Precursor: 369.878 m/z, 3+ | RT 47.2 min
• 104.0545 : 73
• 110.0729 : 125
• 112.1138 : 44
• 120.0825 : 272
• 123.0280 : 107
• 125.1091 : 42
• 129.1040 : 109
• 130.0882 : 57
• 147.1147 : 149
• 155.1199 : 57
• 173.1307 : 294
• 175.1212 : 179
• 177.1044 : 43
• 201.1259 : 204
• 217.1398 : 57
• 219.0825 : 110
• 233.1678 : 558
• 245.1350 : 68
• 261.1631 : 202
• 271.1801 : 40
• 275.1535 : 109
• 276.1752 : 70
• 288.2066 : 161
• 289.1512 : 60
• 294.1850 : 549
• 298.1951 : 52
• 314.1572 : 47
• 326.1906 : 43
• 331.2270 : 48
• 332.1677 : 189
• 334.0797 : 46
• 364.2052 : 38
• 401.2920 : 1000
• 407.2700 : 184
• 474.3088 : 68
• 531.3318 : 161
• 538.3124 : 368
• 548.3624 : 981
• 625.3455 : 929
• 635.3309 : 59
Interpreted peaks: 120.0825 immonium F, 173.1307 a2+, 175.1212 y1+, 201.1259 b2+, 233.1678 internal FI-CO, 261.1631 internal FI, 271.1801 y2-NH3+, 288.2066 y2+, 364.2052 parent-NH3+++, 401.2920 y3+, 531.3318 y4-NH3+, 548.3624 y4+
First choice: TVEETFIIR (prob. 99%)
PTMs: none
Theoretical neutral mass: 1106.5972 Da
Bond coverage: 5 of 8
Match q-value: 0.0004
Order not shown by the fragments: T1-V2, E3-T5

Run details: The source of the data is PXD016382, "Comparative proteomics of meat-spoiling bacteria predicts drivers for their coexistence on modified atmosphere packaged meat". Sample conditions: material: bacterial cells; medium: meat simulation medium; time: exponential growth phase. The digesting enzyme was trypsin. The mass spectrometer used was Q Exactive HF-X, with HCD as the fragmentation method.